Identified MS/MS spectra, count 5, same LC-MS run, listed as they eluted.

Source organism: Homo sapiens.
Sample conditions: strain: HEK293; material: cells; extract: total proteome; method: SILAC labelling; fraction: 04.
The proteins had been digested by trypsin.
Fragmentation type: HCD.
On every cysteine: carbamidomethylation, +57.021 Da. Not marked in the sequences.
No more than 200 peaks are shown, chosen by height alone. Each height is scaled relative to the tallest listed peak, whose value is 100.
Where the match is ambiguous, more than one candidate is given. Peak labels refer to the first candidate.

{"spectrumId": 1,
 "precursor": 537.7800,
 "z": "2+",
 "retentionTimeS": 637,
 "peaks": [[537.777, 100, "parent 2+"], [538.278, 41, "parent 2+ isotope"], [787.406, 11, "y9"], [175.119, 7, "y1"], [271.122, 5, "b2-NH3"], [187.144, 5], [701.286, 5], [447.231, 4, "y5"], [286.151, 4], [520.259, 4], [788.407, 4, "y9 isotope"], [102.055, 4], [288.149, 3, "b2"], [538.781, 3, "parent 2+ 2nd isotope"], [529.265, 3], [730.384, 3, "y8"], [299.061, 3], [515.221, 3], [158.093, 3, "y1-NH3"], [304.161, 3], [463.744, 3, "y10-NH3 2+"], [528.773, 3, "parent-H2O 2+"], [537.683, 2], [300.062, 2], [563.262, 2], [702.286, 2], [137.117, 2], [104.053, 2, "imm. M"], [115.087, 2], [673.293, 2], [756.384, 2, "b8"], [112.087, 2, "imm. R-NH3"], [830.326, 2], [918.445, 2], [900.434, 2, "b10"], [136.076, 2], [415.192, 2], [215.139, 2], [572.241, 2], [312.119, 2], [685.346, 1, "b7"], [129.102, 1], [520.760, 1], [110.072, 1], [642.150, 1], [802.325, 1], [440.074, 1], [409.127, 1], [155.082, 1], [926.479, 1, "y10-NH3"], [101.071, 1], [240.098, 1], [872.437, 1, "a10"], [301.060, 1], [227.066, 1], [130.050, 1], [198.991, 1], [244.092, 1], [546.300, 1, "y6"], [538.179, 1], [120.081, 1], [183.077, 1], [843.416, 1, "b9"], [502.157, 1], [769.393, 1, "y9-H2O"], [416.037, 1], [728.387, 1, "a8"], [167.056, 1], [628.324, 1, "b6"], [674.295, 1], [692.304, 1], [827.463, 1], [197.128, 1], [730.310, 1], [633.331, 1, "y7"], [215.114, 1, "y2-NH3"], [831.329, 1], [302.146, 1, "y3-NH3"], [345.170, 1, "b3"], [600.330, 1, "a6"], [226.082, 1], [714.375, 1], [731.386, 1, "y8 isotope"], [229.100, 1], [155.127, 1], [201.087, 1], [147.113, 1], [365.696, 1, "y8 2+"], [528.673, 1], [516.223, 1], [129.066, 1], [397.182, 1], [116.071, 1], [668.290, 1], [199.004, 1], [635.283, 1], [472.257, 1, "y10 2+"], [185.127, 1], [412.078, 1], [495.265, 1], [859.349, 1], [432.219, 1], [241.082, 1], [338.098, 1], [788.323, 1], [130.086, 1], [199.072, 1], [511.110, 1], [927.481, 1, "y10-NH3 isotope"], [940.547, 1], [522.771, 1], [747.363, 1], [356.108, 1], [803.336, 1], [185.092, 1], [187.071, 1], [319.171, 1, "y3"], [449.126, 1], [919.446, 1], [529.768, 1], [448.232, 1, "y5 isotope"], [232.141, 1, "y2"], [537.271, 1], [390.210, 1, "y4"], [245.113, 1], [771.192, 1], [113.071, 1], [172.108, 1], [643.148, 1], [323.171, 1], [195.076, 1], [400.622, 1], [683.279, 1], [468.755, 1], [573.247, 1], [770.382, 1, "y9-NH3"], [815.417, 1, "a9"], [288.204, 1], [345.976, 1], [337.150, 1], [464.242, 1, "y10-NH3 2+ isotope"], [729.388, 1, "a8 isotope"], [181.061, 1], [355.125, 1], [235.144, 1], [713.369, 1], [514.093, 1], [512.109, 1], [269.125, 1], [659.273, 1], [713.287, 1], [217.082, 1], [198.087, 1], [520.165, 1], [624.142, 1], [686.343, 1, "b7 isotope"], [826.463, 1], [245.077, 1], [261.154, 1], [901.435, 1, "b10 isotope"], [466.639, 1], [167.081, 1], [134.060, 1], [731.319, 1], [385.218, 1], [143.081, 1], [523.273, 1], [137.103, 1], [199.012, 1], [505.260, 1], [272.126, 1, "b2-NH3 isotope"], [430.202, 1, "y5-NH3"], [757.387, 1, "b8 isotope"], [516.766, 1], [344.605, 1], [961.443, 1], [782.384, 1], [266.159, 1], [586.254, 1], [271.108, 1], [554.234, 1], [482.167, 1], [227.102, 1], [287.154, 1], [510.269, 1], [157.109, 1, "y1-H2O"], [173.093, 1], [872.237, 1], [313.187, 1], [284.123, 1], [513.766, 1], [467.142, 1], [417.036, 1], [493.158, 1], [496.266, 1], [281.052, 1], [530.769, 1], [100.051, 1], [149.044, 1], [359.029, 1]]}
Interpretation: MRGPSVGASGR
Assignment confidence: 0.99
Formula: C42H75N17O14S; Theoretical neutral mass: 1073.5400 Da

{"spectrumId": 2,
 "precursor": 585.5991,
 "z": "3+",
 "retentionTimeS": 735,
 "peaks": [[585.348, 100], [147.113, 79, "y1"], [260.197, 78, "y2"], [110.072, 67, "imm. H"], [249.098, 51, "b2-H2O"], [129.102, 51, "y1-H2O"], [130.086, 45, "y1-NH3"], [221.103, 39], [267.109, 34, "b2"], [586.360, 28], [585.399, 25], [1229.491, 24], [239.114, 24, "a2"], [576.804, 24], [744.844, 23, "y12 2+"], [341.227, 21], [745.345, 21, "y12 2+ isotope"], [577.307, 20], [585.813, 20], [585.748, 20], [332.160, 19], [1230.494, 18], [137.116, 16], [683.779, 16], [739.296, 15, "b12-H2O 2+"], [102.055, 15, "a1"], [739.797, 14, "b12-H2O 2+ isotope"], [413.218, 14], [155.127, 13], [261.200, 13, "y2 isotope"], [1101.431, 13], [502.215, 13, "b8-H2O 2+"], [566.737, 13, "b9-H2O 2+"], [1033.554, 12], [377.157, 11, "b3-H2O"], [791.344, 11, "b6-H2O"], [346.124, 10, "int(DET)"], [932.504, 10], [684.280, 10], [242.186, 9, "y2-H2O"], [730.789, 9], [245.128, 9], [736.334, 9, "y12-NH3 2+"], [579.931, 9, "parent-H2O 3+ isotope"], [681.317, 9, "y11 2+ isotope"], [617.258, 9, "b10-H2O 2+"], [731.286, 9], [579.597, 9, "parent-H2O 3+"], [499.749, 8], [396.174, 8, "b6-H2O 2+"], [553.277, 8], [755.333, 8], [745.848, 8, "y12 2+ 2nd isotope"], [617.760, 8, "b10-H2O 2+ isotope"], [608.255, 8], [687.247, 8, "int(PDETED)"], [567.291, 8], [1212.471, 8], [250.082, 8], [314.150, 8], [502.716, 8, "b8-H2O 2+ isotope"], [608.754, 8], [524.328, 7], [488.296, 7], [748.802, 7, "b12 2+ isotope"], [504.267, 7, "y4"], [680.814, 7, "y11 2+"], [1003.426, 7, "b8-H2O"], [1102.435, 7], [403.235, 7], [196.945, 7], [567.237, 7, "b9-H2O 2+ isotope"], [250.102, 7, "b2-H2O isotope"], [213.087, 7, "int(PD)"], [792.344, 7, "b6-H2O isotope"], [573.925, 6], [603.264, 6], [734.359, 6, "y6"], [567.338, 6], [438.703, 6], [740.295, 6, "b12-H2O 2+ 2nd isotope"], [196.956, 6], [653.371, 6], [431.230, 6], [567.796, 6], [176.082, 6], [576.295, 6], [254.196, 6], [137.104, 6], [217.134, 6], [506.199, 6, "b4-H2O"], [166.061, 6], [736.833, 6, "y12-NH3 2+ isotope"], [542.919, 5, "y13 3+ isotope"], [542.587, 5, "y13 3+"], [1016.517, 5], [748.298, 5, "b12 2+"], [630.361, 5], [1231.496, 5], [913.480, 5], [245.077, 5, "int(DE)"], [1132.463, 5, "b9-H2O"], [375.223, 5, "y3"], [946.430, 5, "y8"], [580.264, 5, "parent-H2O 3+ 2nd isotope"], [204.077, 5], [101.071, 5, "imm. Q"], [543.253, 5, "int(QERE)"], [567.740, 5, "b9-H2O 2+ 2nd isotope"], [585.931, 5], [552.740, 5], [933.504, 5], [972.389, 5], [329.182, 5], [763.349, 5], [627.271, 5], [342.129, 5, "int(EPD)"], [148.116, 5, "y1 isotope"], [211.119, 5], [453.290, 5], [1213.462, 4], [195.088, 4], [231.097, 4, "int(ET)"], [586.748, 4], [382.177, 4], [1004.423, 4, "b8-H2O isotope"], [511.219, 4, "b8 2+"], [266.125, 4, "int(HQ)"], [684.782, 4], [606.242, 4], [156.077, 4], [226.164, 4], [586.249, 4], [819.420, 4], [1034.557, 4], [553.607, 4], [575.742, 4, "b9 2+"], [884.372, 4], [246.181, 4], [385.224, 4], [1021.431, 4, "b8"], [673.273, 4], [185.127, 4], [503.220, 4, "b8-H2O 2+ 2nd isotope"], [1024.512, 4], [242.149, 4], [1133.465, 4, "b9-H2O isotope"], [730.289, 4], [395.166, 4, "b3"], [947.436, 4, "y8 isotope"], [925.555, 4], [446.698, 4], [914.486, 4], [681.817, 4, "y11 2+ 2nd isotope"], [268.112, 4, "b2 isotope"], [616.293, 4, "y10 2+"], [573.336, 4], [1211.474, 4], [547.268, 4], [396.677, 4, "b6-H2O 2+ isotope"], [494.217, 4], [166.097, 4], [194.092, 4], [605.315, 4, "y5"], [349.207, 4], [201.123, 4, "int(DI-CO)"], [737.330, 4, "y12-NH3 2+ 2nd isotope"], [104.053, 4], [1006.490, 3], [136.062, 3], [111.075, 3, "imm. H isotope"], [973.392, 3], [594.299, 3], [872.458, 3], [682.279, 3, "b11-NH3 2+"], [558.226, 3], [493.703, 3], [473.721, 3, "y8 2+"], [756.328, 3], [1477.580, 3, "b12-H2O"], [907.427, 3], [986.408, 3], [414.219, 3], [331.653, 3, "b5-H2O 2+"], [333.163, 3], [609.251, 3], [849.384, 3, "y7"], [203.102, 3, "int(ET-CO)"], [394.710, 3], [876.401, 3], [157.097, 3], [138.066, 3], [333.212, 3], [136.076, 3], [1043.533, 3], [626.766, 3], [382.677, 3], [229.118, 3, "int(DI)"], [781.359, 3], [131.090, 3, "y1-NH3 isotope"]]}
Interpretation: EHQEREPDETEDIK
Assignment confidence: 0.99
Formula: C71H111N21O31; Theoretical neutral mass: 1753.7755 Da

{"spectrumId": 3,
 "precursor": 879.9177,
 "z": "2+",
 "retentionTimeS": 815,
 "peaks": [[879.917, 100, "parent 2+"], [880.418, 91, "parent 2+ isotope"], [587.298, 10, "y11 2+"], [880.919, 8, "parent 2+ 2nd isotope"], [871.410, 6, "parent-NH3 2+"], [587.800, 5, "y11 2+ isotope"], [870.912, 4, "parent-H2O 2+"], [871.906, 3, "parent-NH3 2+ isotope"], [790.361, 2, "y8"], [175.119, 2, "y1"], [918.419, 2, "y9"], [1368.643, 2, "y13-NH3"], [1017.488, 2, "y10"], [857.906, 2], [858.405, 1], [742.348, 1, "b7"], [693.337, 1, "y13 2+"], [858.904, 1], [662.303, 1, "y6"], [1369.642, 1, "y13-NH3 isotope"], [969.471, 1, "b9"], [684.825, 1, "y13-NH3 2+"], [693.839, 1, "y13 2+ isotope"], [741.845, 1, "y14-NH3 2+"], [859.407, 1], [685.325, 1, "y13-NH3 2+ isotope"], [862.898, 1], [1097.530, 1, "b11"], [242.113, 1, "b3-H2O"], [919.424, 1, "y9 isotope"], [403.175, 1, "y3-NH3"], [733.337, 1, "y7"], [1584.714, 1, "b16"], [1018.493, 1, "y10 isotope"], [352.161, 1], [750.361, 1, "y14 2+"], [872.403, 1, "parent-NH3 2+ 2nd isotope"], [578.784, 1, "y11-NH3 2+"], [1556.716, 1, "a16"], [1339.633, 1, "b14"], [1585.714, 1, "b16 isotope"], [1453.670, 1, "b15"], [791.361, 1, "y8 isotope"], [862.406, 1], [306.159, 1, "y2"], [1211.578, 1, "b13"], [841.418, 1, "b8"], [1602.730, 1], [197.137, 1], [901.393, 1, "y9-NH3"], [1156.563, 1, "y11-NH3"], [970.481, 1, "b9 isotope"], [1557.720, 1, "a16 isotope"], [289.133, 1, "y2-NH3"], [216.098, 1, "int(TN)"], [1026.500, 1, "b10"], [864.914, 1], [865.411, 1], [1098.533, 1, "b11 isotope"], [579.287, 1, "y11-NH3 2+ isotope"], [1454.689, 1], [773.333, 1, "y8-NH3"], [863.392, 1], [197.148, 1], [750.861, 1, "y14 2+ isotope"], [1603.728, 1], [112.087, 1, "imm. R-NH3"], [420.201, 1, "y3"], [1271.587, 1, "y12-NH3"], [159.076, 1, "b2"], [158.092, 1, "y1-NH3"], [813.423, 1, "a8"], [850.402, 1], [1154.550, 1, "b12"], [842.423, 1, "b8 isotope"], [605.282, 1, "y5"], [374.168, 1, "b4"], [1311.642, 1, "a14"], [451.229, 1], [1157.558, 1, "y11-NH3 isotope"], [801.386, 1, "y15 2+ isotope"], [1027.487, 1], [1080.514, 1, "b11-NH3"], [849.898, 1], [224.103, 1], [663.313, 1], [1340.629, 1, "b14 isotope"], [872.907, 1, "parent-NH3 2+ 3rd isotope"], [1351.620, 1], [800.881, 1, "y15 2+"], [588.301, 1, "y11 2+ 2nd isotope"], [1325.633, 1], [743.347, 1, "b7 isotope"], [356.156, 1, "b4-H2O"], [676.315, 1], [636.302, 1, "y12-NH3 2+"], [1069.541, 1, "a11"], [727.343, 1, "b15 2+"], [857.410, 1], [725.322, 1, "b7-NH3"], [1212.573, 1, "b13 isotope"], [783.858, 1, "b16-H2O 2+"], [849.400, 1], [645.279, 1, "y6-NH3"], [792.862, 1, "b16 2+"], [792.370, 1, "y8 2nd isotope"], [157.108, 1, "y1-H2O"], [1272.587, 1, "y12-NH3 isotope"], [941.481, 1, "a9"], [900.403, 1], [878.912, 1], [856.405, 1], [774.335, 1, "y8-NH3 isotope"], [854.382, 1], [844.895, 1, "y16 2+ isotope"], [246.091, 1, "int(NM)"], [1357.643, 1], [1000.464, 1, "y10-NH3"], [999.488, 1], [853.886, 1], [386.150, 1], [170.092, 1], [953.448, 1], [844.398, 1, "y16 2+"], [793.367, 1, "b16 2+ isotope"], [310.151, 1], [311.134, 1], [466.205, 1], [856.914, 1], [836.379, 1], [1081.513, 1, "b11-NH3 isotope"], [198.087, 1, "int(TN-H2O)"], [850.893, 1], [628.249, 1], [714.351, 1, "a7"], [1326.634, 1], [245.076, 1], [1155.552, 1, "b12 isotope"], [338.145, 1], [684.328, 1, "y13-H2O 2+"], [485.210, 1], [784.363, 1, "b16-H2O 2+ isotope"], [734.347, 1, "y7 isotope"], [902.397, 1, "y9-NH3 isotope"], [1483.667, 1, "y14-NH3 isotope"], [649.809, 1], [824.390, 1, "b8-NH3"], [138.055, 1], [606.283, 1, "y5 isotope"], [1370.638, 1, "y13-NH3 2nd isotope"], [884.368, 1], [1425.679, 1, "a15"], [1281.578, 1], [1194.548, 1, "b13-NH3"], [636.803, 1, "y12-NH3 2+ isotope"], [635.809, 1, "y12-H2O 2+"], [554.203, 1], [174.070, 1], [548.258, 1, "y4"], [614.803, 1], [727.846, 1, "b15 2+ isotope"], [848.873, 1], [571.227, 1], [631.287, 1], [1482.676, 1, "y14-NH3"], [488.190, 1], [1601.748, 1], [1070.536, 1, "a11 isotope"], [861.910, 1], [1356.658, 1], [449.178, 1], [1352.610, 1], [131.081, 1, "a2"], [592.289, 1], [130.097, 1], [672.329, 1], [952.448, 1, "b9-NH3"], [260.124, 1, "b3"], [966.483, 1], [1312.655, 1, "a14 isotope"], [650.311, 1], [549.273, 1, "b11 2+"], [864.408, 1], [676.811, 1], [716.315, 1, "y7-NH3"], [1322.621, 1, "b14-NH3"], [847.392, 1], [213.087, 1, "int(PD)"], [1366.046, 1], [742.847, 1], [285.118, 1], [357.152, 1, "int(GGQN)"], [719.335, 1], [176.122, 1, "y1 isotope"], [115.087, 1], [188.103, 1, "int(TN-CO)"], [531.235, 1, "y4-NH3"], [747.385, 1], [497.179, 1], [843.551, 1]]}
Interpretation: ASTNPDRVQGAGGQNMR
Assignment confidence: 0.99
Formula: C68H115N27O26S; Theoretical neutral mass: 1757.8227 Da

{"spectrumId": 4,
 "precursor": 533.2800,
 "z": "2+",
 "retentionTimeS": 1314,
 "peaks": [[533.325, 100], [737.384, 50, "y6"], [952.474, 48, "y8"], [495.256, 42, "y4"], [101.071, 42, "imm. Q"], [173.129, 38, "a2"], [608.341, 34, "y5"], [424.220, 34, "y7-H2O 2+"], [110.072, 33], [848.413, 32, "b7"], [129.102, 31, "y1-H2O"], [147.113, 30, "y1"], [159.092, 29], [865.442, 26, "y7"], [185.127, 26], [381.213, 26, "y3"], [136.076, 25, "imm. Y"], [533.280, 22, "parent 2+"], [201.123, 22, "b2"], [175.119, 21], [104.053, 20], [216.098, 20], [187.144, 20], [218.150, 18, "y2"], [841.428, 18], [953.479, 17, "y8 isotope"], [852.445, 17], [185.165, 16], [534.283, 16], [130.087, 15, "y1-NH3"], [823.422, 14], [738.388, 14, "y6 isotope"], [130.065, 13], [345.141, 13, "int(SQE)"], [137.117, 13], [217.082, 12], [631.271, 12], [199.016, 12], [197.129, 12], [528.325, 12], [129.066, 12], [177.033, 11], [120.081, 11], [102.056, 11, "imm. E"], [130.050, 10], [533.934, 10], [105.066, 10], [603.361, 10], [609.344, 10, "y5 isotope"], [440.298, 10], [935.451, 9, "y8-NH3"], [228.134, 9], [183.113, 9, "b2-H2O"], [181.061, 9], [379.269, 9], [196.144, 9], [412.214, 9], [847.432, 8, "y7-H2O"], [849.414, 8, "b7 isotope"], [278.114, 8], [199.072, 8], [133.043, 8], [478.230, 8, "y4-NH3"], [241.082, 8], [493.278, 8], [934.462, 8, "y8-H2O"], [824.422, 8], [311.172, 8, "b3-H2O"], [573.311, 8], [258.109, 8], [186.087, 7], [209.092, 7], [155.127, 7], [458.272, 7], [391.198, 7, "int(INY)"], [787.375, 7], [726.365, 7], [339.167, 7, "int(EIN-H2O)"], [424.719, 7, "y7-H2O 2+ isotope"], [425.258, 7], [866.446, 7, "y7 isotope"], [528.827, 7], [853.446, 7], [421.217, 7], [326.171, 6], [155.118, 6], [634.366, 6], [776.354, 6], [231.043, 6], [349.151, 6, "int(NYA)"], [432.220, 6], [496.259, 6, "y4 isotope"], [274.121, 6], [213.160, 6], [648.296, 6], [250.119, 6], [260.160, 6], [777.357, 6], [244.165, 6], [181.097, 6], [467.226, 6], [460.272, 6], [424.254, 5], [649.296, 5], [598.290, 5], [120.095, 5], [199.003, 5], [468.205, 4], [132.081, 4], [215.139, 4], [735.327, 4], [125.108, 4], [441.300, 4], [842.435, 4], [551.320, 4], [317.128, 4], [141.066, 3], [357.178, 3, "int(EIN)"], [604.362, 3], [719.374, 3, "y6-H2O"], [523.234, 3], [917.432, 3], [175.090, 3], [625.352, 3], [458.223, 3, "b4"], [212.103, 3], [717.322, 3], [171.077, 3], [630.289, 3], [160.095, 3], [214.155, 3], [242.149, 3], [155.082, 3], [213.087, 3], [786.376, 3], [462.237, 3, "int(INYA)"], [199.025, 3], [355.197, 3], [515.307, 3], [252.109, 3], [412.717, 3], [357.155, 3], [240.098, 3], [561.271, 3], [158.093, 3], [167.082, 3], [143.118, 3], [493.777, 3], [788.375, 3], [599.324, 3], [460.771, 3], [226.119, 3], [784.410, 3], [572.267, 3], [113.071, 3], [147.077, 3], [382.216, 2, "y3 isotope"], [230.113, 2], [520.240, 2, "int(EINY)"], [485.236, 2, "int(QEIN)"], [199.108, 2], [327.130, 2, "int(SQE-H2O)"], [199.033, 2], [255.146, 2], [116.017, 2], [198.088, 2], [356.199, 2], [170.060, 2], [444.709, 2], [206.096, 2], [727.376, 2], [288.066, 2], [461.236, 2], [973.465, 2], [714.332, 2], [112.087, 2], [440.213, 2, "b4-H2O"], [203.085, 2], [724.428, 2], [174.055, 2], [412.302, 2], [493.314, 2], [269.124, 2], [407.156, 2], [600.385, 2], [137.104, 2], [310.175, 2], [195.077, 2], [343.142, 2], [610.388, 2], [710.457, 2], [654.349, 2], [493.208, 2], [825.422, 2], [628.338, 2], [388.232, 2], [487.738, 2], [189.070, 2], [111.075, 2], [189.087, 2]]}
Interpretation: LSQEINYAK
Assignment confidence: 0.99
Formula: C47H76N12O16; Theoretical neutral mass: 1064.5502 Da

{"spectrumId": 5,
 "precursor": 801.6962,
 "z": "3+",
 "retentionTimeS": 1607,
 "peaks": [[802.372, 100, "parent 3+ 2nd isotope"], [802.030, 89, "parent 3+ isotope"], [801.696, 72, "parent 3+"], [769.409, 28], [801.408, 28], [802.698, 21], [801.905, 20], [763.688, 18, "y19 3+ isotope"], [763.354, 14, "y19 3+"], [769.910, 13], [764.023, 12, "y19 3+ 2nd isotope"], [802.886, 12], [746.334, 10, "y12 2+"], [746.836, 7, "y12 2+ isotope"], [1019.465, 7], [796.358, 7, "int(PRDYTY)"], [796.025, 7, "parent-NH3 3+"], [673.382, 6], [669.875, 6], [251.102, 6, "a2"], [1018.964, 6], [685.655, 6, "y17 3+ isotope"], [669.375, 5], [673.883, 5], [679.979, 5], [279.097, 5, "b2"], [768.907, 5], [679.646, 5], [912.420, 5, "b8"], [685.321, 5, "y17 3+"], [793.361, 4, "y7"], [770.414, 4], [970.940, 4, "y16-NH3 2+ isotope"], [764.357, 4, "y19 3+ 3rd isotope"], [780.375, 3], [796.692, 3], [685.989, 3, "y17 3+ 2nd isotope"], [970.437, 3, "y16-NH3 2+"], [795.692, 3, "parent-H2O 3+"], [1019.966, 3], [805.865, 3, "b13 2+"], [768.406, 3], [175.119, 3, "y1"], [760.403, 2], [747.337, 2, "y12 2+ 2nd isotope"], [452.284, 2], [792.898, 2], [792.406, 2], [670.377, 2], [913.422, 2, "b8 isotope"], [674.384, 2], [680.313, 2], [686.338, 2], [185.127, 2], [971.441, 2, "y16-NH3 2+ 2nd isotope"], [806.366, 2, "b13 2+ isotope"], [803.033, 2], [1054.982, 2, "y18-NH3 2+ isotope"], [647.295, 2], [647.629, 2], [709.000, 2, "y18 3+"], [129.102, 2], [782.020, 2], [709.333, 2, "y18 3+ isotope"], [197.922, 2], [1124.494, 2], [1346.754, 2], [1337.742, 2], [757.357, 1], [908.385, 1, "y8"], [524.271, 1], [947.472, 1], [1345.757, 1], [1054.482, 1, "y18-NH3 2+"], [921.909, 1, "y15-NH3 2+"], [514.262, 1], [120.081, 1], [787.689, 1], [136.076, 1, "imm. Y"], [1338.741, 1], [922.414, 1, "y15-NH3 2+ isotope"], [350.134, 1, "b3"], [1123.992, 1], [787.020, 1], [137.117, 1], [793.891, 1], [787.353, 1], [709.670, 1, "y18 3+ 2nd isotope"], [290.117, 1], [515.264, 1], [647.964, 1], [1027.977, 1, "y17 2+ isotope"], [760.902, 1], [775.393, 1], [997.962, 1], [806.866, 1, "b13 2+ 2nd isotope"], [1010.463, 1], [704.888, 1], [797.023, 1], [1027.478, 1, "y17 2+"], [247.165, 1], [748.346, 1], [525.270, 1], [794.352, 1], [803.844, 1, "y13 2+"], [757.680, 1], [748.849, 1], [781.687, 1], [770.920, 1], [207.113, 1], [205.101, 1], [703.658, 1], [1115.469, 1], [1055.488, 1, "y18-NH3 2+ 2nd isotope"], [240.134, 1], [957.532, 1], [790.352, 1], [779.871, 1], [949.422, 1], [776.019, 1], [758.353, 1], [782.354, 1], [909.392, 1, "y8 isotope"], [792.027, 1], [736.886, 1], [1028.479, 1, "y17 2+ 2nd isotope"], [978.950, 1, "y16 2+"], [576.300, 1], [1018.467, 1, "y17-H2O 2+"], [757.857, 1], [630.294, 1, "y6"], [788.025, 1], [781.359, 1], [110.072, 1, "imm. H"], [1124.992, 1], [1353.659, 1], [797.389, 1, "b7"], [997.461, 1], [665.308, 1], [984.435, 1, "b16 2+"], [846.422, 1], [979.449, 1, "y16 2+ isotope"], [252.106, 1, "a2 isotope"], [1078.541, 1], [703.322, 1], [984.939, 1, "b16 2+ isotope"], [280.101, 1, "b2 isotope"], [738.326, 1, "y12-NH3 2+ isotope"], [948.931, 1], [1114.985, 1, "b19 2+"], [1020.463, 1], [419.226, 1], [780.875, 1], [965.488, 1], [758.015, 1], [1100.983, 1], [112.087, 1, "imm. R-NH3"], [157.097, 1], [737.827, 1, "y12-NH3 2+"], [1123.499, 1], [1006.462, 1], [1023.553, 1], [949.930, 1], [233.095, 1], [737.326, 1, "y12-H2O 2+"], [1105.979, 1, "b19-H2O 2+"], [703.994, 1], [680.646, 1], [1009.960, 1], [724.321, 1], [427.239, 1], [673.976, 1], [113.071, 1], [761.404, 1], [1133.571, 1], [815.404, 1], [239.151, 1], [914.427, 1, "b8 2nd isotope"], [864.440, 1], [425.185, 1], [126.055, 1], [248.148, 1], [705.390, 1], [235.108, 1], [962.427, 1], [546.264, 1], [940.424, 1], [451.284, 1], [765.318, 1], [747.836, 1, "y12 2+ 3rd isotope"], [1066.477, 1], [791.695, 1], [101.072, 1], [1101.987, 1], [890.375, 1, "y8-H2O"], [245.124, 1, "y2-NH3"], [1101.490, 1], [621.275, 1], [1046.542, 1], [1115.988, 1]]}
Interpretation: DYAPPPRDYTYRDYGHSSSR
Assignment confidence: 0.99
Formula: C105H147N31O35; Theoretical neutral mass: 2402.0676 Da